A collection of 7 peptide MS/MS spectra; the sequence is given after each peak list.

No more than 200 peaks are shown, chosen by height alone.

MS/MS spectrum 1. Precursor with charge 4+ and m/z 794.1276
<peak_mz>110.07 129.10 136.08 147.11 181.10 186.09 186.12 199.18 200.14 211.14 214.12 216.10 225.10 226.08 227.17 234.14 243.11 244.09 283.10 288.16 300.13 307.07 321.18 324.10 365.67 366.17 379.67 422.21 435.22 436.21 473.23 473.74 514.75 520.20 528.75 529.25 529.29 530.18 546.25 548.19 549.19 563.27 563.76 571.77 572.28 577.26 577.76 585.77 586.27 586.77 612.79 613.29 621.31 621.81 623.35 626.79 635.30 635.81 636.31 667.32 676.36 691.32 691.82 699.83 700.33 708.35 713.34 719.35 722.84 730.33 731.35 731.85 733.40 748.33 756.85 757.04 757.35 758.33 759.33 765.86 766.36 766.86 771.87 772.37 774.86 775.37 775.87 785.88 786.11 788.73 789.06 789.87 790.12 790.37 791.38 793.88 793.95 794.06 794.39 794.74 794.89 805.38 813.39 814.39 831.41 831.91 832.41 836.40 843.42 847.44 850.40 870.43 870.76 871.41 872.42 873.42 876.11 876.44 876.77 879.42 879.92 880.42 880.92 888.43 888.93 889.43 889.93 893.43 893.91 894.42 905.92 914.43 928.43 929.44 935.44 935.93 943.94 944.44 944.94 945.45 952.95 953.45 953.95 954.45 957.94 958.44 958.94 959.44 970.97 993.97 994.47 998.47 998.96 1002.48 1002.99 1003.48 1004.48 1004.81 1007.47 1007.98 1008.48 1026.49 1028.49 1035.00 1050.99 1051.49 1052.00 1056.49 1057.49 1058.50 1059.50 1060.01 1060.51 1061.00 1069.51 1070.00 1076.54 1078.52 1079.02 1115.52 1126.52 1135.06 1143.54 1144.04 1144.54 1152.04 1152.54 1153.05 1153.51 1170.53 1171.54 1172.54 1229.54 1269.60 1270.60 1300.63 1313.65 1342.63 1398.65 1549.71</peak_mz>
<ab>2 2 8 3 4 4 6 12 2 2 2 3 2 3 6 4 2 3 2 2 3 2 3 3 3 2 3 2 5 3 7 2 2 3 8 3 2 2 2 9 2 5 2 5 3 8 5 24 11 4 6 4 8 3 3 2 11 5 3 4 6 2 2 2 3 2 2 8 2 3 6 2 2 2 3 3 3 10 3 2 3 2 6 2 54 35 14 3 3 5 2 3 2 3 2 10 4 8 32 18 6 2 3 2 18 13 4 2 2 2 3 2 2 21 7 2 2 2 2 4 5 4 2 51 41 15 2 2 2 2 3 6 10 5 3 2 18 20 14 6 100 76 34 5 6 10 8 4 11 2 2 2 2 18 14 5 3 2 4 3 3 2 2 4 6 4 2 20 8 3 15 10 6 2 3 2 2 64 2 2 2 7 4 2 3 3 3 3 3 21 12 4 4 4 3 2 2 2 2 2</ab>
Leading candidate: YC(+57.02)SHPLLGQNVENISQQEREDIQNSSK [very high, 99%]
Molecular formula: C131H209N41O49S
Monoisotopic mass: 3172.4844 Da
Species: Homo sapiens
Explained peaks: immonium H (110.07), y1-H2O (129.10), immonium Y (136.08), y1 (147.11), GQ internal (186.09), NV-CO internal (186.12), LL-CO internal (199.18), PL internal (211.14), NV internal (214.12), SQ internal (216.10), SH internal (225.10), EN-H2O internal (226.08), LL internal (227.17), y2 (234.14), QN internal (243.11), EN internal (244.09), GQN internal (300.13), y3 (321.18), b2 (324.10), b6^2 (379.67), y4 (435.22), b7^2 (436.21), a4 (520.20), b9^2 (528.75), b9^2+i (529.25), b4-H2O (530.18), y5-NH3 (546.25), b4 (548.19), b4+i (549.19), b10-NH3^2 (577.26), b10-NH3^2+i (577.76), b10^2 (585.77), b10^2+i (586.27), b10^2+2i (586.77), PLLGQN internal (623.35), b11-NH3^2 (626.79), b11^2 (635.30), b11^2+i (635.81), b11^2+2i (636.31), y11^2 (667.32), y6 (676.36), b12-NH3^2 (691.32), b12-NH3^2+i (691.82), b12^2 (699.83), b12^2+i (700.33), y12-NH3^2 (722.84), a6 (730.33), y12^2 (731.35), y12^2+i (731.85), b13-NH3^2 (748.33), b13^2 (756.85), b13^2+i (757.35), b6 (758.33), b6+i (759.33), y13-H2O^2 (765.86), y13-NH3^2 (766.36), y13-NH3^2+i (766.86), y13^2 (774.86), y13^2+i (775.37), y13^2+2i (775.87), precursor-NH3^4 (789.87), precursor-NH3^4+i (790.12), precursor-NH3^4+2i (790.37), b14^2 (813.39), y14^2 (831.41), y14^2+i (831.91), y14^2+2i (832.41), a7 (843.42), b7 (871.41), b7+i (872.42), b7+2i (873.42), y23^3 (876.11), y23^3+i (876.44), y23^3+2i (876.77), y15-H2O^2 (879.42), y15-NH3^2 (879.92), y15-NH3^2+i (880.42), y15-NH3^2+2i (880.92), y15^2 (888.43), y15^2+i (888.93), y15^2+2i (889.43), y15^2+3i (889.93), b8 (928.43), b8+i (929.44), y16-H2O^2 (943.94), y16-H2O^2+i (944.44), y16-H2O^2+2i (944.94), y16-H2O^2+3i (945.45), y16^2 (952.95), y16^2+i (953.45), y16^2+2i (953.95), y16^2+3i (954.45), y17-NH3^2 (993.97), y17-NH3^2+i (994.47), y17^2 (1002.48), y17^2+i (1002.99), y17^2+2i (1003.48), a9 (1028.49), y18-NH3^2 (1050.99), y18-NH3^2+i (1051.49), y18-NH3^2+2i (1052.00), b9 (1056.49), b9+i (1057.49), precursor^3 (1058.50), y18^2 (1059.50), y18^2+i (1060.01), y18^2+2i (1060.51), y18^2+3i (1061.00), y9 (1076.54), y20-NH3^2 (1143.54), y20-NH3^2+i (1144.04), y20-NH3^2+2i (1144.54), y20^2 (1152.04), y20^2+i (1152.54), y20^2+2i (1153.05), b10-NH3 (1153.51), b10 (1170.53), b10+i (1171.54), b10+2i (1172.54), b11 (1269.60), b11+i (1270.60), y23^2 (1313.65), b12 (1398.65)

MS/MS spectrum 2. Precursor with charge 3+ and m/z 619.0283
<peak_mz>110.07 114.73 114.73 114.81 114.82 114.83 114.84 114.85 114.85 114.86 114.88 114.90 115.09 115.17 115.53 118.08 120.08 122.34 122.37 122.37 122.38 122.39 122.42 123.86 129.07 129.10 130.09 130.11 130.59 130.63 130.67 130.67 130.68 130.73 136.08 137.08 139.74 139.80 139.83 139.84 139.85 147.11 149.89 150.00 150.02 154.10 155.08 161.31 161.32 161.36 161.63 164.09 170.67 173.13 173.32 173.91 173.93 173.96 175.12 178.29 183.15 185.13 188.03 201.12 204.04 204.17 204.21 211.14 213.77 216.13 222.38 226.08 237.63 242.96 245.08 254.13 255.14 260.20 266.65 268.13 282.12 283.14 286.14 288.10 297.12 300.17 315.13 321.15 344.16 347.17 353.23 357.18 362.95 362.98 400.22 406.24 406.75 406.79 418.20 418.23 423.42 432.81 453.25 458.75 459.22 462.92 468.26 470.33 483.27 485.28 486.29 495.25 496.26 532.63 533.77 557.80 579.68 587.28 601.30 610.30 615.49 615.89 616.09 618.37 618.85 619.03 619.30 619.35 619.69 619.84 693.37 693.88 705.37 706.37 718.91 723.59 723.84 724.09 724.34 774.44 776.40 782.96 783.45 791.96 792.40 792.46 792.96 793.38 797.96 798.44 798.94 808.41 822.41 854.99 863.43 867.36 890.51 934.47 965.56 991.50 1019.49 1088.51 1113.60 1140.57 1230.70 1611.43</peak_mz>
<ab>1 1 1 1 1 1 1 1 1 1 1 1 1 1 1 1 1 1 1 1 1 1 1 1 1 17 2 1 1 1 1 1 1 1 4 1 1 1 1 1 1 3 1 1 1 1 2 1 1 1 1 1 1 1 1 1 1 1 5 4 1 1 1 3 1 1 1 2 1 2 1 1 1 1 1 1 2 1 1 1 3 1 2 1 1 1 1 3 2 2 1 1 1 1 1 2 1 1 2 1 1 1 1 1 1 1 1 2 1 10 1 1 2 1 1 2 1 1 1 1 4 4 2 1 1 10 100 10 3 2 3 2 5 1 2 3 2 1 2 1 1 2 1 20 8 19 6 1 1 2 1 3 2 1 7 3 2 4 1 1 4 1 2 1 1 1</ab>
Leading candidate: GSKPVRPPAPGHGFPLIK [high, 90%]
Molecular formula: C87H139N25O20
Monoisotopic mass: 1854.0628 Da
Species: Homo sapiens
Explained peaks: immonium H (110.07), immonium F (120.08), y1-H2O (129.10), y1-NH3 (130.09), y1-H2O+i (130.11), y1 (147.11), b3-H2O (255.14), y2 (260.20), PVR internal (353.23), y7^2 (406.24), y4 (470.33), y9^2 (483.27), b10-H2O^2 (485.28), PVRPPA internal (618.37), precursor^3 (619.03), b14^2 (693.37), b14^2+i (693.88), y15-NH3^2 (783.45), y15^2 (791.96), y15^2+i (792.46), y15^2+2i (792.96), b16^2 (798.44), b16^2+i (798.94), b17^2 (854.99), b9 (890.51), y9 (965.56), y12 (1230.70)

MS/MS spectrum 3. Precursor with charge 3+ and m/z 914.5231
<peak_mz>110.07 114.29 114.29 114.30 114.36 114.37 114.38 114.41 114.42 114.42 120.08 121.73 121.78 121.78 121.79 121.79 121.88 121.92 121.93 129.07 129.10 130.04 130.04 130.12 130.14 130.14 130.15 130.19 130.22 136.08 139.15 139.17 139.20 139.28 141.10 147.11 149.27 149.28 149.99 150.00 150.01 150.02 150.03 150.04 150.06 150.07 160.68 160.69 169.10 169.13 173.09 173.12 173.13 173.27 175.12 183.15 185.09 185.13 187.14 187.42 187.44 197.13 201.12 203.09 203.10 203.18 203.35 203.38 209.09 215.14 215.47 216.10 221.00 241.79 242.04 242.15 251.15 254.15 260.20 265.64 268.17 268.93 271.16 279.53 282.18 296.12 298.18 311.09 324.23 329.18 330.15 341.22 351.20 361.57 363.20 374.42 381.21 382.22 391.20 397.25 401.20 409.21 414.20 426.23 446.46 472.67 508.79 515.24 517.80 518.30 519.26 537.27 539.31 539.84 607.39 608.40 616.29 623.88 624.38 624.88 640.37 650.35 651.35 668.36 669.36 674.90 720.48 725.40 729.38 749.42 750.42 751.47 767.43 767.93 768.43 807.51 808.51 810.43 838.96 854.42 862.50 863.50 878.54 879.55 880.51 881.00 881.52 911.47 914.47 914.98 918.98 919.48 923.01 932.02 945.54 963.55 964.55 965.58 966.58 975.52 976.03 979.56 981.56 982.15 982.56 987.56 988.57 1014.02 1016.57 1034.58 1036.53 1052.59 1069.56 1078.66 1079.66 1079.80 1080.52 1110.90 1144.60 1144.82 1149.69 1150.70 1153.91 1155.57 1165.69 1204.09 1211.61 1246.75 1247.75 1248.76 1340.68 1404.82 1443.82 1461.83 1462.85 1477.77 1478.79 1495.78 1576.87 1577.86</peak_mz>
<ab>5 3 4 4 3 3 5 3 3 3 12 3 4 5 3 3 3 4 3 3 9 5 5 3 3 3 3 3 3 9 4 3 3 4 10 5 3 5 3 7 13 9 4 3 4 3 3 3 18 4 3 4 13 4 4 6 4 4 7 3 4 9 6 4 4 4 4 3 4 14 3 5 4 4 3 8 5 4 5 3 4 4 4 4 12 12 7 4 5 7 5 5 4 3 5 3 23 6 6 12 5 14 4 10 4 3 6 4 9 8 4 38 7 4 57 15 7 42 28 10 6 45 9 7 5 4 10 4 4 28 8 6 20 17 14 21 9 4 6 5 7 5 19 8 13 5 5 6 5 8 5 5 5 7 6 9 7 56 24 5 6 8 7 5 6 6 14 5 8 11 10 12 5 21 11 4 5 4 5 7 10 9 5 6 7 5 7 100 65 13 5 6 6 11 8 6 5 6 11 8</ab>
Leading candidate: EPSLQLVLTALDGGTPALSASLPIHIK [very high, 99%]
Molecular formula: C124H209N31O38
Monoisotopic mass: 2740.5375 Da
Species: Homo sapiens
Explained peaks: immonium H (110.07), y1-H2O (129.10), PA-CO internal (141.10), y1 (147.11), PA internal (169.10), TA internal (173.09), SL-CO internal (173.13), PS internal (185.09), AL internal (185.13), LT-CO internal (187.14), LT-H2O internal (197.13), SL internal (201.12), b2-H2O (209.09), LT internal (215.14), GGT internal (216.10), LQ internal (242.15), IH internal (251.15), y2 (260.20), PAL internal (282.18), b3-H2O (296.12), PSL internal (298.18), LPI internal (324.23), SLQ internal (329.18), QLV internal (341.22), y3 (397.25), TALD internal (401.20), b4-H2O (409.21), PSLQ internal (426.23), b5-H2O (537.27), PSLQL internal (539.31), y10^2 (539.84), y5 (607.39), y5+i (608.40), y12^2 (623.88), y12^2+i (624.38), y12^2+2i (624.88), a6 (640.37), b6-H2O (650.35), b6-H2O+i (651.35), b6 (668.36), b6+i (669.36), y6 (720.48), b7-H2O (749.42), b7-H2O+i (750.42), b7 (767.43), b7+i (768.43), y7 (807.51), y7+i (808.51), b8-H2O (862.50), b8-H2O+i (863.50), y8 (878.54), y8+i (879.55), b8 (880.51), y18^2 (881.00), b8+i (881.52), y19-NH3^2 (923.01), b9-H2O (963.55), b9-H2O+i (964.55), y9 (965.58), y9+i (966.58), y20-NH3^2 (979.56), b9 (981.56), b9+i (982.56), b10-H2O (1034.58), b10 (1052.59), y10 (1078.66), y10+i (1079.66), y11 (1149.69), y11+i (1150.70), b11 (1165.69), y12 (1246.75), y12+i (1247.75), y12+2i (1248.76), y14 (1404.82), y15-H2O (1443.82), y15 (1461.83), b15-H2O (1477.77), y16 (1576.87), y16+i (1577.86)

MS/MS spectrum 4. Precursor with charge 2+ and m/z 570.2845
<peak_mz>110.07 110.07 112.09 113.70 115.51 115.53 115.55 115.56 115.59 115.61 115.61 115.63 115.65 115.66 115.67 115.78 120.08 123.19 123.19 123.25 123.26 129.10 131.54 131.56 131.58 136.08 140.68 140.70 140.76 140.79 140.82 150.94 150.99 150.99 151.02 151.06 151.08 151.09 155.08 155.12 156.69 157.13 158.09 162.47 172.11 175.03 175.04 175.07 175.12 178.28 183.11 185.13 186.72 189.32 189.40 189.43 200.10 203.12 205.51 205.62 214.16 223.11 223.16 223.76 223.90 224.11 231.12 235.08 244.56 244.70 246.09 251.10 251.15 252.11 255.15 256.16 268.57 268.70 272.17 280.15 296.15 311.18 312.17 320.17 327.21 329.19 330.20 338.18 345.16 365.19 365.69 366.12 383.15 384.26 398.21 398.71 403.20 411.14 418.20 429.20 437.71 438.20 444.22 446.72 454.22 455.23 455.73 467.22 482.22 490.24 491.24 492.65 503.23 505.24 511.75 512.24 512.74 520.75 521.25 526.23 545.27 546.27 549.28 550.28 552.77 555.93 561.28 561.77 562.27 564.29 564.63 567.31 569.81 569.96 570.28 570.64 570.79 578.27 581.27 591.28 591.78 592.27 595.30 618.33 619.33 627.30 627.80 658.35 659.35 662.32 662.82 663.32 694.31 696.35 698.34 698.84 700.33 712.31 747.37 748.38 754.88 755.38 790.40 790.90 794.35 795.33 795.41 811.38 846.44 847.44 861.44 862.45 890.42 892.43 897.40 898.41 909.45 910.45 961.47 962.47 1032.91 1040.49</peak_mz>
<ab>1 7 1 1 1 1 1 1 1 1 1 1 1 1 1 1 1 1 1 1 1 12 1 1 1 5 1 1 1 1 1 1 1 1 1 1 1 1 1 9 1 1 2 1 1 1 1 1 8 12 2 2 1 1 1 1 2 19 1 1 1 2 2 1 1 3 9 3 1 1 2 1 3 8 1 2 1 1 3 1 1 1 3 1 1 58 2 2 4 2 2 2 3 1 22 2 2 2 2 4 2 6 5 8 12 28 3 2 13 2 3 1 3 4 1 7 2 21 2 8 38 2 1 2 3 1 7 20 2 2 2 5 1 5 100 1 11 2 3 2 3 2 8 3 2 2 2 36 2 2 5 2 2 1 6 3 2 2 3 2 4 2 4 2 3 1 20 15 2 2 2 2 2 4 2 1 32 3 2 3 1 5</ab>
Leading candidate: VMNHITDGPR [very high, 99%]
Molecular formula: C47H78N16O15S
Monoisotopic mass: 1138.5553 Da
Species: Homo sapiens
Explained peaks: immonium H (110.07), immonium R-NH3 (112.09), GP internal (155.08), y1-NH3 (158.09), y1 (175.12), a2 (203.12), HI-CO internal (223.16), NH-CO internal (224.11), b2 (231.12), MN internal (246.09), HI internal (251.15), NH internal (252.11), y2-NH3 (255.15), y2 (272.17), y3-H2O (311.18), y3-NH3 (312.17), y3 (329.19), y3+i (330.20), b3 (345.16), NHI internal (365.19), MNH internal (383.15), y7^2 (398.21), y7^2+i (398.71), y4 (444.22), y8-NH3^2 (446.72), a4 (454.22), y8^2 (455.23), y8^2+i (455.73), HITD internal (467.22), b4 (482.22), y9-H2O^2 (511.75), y9-NH3^2 (512.24), y9-NH3^2+i (512.74), y9^2 (520.75), y9^2+i (521.25), y5 (545.27), y5+i (546.27), precursor-H2O^2 (561.28), precursor-NH3^2 (561.77), precursor-NH3^2+i (562.27), a5 (567.31), precursor^2 (570.28), precursor^2+i (570.79), b5-NH3 (578.27), b5 (595.30), y6 (658.35), y6+i (659.35), b6 (696.35), b7-NH3 (794.35), y7 (795.41), b7 (811.38), y8-NH3 (892.43), y8 (909.45), y8+i (910.45), y9 (1040.49)

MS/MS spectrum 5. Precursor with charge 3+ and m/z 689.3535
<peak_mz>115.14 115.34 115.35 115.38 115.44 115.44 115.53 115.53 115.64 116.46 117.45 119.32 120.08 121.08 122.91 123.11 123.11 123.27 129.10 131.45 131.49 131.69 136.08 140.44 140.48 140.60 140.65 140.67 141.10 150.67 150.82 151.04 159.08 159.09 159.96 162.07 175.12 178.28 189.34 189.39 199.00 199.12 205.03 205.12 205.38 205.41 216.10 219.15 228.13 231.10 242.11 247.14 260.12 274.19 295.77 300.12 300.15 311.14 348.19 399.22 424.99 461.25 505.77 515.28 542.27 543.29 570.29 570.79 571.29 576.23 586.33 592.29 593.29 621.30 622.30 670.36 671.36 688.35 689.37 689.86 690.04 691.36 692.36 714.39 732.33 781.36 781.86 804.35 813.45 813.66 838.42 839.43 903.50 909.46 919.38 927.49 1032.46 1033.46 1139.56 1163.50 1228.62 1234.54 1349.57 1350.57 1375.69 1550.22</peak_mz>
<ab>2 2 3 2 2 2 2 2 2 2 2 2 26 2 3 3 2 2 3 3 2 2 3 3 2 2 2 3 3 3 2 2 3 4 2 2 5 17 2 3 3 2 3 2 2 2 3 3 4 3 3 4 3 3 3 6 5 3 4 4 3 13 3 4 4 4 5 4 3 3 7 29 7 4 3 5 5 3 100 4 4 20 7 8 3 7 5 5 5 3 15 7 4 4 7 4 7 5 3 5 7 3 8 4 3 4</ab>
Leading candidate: APGSLMISGLTEAFVMAQSR [high, 90%]
Molecular formula: C89H148N24O28S2
Monoisotopic mass: 2065.0336 Da
Species: Homo sapiens
Explained peaks: immonium F (120.08), immonium F+i (121.08), a2 (141.10), y1 (175.12), PGS internal (242.11), y4 (461.25), y5 (592.29), y5+i (593.29), b7 (670.36), y6 (691.36), y6+i (692.36), y7 (838.42), y7+i (839.43), y8 (909.46), b10 (927.49), b13 (1228.62), b14 (1375.69)

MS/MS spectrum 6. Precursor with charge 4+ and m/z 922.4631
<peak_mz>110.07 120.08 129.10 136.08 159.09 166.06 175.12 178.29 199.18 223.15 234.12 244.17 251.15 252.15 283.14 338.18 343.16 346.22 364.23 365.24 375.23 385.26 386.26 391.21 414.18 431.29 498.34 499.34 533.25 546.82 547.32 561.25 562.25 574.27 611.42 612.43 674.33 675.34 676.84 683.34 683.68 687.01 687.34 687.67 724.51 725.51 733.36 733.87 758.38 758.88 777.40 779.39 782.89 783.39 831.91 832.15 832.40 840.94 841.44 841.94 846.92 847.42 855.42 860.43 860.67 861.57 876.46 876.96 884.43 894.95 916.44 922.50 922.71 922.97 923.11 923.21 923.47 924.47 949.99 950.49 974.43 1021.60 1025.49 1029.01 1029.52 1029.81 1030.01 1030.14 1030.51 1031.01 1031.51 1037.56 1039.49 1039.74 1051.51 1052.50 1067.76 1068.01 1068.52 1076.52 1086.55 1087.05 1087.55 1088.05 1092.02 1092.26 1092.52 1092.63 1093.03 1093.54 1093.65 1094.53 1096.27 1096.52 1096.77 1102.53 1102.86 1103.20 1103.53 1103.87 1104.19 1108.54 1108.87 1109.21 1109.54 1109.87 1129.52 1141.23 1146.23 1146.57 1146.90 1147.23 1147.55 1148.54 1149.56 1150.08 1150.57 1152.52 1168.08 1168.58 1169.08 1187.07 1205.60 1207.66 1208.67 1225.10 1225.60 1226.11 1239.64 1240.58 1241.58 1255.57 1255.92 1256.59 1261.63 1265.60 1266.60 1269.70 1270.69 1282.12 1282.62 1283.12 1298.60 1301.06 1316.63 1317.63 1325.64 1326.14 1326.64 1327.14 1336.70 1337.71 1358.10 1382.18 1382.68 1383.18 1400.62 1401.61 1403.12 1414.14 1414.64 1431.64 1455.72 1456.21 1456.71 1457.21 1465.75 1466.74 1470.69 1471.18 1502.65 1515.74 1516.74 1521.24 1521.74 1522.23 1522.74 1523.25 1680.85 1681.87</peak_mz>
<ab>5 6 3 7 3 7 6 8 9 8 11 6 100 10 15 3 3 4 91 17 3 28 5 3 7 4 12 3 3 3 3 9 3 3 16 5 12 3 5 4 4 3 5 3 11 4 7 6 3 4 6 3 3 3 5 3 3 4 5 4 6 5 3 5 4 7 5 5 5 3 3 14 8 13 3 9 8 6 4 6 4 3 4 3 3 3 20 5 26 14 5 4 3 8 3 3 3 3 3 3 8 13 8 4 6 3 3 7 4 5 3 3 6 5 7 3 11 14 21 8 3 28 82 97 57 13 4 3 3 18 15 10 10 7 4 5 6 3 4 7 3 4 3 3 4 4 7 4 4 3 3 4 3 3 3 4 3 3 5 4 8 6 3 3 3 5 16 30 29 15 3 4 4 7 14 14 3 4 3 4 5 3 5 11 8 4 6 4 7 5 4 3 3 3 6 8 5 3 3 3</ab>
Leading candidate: LHIPGQMFISNNYIC(+57.02)FASKEEDAC(+57.02)HLIIPLR [very high, 99%]
Molecular formula: C165H256N44O46S3
Monoisotopic mass: 3685.8208 Da
Species: Homo sapiens
Explained peaks: immonium H (110.07), immonium F (120.08), immonium Y (136.08), y1 (175.12), a2 (223.15), b2 (251.15), b2+i (252.15), PGQ internal (283.14), b3-H2O (346.22), b3 (364.23), b3+i (365.24), y3 (385.26), y3+i (386.26), PGQM internal (414.18), y7^2 (431.29), y4 (498.34), y4+i (499.34), y9^2 (546.82), y9^2+i (547.32), PGQMF internal (561.25), PGQMF internal+i (562.25), y5 (611.42), y5+i (612.43), PGQMFI internal (674.33), PGQMFI internal+i (675.34), b12^2 (676.84), y17^3 (687.01), y17^3+i (687.34), y17^3+2i (687.67), y6 (724.51), y6+i (725.51), b13^2 (758.38), b13^2+i (758.88), b7 (777.40), y14^2 (840.94), y14^2+i (841.44), y14^2+2i (841.94), y7 (861.57), y15^2 (876.46), y15^2+i (876.96), y16^2 (949.99), y16^2+i (950.49), y8 (1021.60), y17^2 (1030.01), y17^2+i (1030.51), y17^2+2i (1031.01), y17^2+3i (1031.51), b9 (1037.56), y18^2 (1086.55), y18^2+i (1087.05), y18^2+2i (1087.55), y18^2+3i (1088.05), y9 (1092.63), y28^3 (1108.54), y28^3+i (1108.87), y28^3+2i (1109.21), y28^3+3i (1109.54), y29^3 (1146.23), y19^2 (1168.08), y19^2+i (1168.58), y19^2+2i (1169.08), y10 (1207.66), y10+i (1208.67), y20^2 (1225.10), y20^2+i (1225.60), y20^2+2i (1226.11), b21^2 (1240.58), y21^2 (1282.12), y21^2+i (1282.62), y21^2+2i (1283.12), y22-H2O^2 (1316.63), y22^2 (1325.64), y22^2+i (1326.14), y22^2+2i (1326.64), y22^2+3i (1327.14), y11 (1336.70), y11+i (1337.71), y23^2 (1382.18), y23^2+i (1382.68), y23^2+2i (1383.18), y24^2 (1455.72), y24^2+i (1456.21), y24^2+2i (1456.71), y24^2+3i (1457.21), y12 (1465.75), y12+i (1466.74), b13 (1515.74), b13+i (1516.74), y25^2 (1521.24), y25^2+i (1521.74), y25^2+2i (1522.23), y25^2+3i (1522.74)

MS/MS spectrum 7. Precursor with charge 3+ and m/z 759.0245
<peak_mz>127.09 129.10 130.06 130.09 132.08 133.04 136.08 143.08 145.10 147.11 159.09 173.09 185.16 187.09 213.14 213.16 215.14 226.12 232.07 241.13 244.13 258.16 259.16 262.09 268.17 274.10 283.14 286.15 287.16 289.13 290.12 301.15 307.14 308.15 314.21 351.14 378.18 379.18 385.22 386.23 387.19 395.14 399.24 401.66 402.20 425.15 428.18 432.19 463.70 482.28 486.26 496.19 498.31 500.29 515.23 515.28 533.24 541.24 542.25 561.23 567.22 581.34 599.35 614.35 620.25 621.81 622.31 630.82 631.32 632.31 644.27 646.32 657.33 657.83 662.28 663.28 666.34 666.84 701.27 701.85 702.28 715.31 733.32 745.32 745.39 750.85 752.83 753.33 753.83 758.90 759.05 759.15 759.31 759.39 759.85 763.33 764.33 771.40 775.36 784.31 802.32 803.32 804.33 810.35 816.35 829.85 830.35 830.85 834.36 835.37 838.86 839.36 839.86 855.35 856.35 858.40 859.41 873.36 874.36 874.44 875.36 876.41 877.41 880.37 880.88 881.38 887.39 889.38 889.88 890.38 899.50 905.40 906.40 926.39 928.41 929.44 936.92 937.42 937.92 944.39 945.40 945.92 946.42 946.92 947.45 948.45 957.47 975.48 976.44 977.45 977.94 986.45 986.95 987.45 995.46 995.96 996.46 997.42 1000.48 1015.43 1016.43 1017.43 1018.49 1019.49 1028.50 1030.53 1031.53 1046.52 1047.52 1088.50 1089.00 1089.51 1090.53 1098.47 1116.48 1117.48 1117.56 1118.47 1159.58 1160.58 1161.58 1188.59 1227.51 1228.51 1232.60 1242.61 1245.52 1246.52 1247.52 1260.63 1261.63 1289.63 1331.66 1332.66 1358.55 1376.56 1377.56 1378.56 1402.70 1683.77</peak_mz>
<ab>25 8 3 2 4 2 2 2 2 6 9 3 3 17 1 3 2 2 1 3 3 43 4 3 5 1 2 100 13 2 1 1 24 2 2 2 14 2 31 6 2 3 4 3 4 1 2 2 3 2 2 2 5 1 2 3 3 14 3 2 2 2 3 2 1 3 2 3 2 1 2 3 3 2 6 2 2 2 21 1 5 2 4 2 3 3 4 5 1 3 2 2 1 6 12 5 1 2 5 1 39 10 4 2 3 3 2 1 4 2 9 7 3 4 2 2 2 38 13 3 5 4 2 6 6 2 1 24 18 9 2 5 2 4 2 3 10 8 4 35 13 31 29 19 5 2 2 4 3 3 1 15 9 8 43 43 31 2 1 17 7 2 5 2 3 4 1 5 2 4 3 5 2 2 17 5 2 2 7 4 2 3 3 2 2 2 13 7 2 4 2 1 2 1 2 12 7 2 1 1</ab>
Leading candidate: VWVLTGDKMETAAATC(+57.02)YAC(+57.02)K [very high, 99%]
Molecular formula: C98H155N25O31S3
Monoisotopic mass: 2274.0483 Da
Species: Homo sapiens
Explained peaks: y1-H2O (129.10), y1-NH3 (130.09), immonium C(cam) (133.04), immonium Y (136.08), AA internal (143.08), TA-CO internal (145.10), y1 (147.11), immonium W (159.09), TA internal (173.09), VL-CO internal (185.16), VL internal (213.16), LT internal (215.14), AC(+57.02) internal (232.07), DK internal (244.13), a2 (258.16), a2+i (259.16), TC(+57.02) internal (262.09), TGD internal (274.10), b2 (286.15), b2+i (287.16), y2-H2O (289.13), y2-NH3 (290.12), GDK internal (301.15), y2 (307.14), y2+i (308.15), VLT internal (314.21), y5^2 (351.14), y3 (378.18), y3+i (379.18), b3 (385.22), b3+i (386.23), LTGD internal (387.19), C(+57.02)YA internal (395.14), WVL internal (399.24), y6^2 (401.66), TGDK internal (402.20), TC(+57.02)Y internal (425.15), y7-H2O^2 (428.18), GDKM internal (432.19), y8-H2O^2 (463.70), ATC(+57.02)Y internal (496.19), b4 (498.31), WVLT internal (500.29), y4 (541.24), y4+i (542.25), b5-H2O (581.34), b5 (599.35), b11-H2O^2 (621.81), b11-H2O^2+i (622.31), b11^2 (630.82), b11^2+i (631.32), b12-H2O^2 (657.33), b12-H2O^2+i (657.83), b12^2 (666.34), b12^2+i (666.84), y5 (701.27), b13^2 (701.85), y5+i (702.28), y13^2 (752.83), y13^2+i (753.33), y13^2+2i (753.83), b7 (771.40), y6-H2O (784.31), y6 (802.32), y6+i (803.32), y6+2i (804.33), y14^2 (810.35), y15-H2O^2 (829.85), y15-H2O^2+i (830.35), y15-H2O^2+2i (830.85), y15^2 (838.86), y15^2+i (839.36), y15^2+2i (839.86), y7-H2O (855.35), y7-H2O+i (856.35), y7 (873.36), y7+i (874.36), y7+2i (875.36), y16-H2O^2 (880.37), y16-H2O^2+i (880.88), y16-H2O^2+2i (881.38), y16^2 (889.38), y16^2+i (889.88), y16^2+2i (890.38), b8 (899.50), y8-H2O (926.39), y17-H2O^2 (936.92), y17-H2O^2+i (937.42), y17-H2O^2+2i (937.92), y8 (944.39), y8+i (945.40), y17^2 (945.92), y17^2+i (946.42), y17^2+2i (946.92), b18-NH3^2 (976.44), y18-H2O^2 (986.45), y18-H2O^2+i (986.95), y18-H2O^2+2i (987.45), y18^2 (995.46), y18^2+i (995.96), y18^2+2i (996.46), y9-H2O (997.42), y9 (1015.43), y9+i (1016.43), y9+2i (1017.43), b9 (1030.53), b9+i (1031.53), y19^2 (1088.50), y19^2+i (1089.00), y10-H2O (1098.47), y10 (1116.48), y10+i (1117.48), b10 (1159.58), b10+i (1160.58), b10+2i (1161.58), y11-H2O (1227.51), y11-H2O+i (1228.51), b11-H2O (1242.61), y11 (1245.52), y11+i (1246.52), y11+2i (1247.52), b11 (1260.63), b11+i (1261.63), b12 (1331.66), b12+i (1332.66), y12-H2O (1358.55), y12 (1376.56), y12+i (1377.56), y12+2i (1378.56), b13 (1402.70)

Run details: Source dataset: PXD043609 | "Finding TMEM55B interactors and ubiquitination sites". The sample was obtained from Homo sapiens. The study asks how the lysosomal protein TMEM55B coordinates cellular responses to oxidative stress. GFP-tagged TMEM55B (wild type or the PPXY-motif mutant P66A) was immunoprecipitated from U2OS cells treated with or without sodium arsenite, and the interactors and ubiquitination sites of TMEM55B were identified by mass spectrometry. Sample details: strain: U2OS; material: cells; genotype: overexpression of TMEM55B-GFP; extract: GFP immunoprecipitation, gel bands. Digestion: trypsin. Mass spectrometer Orbitrap Fusion Lumos, fragmentation HCD.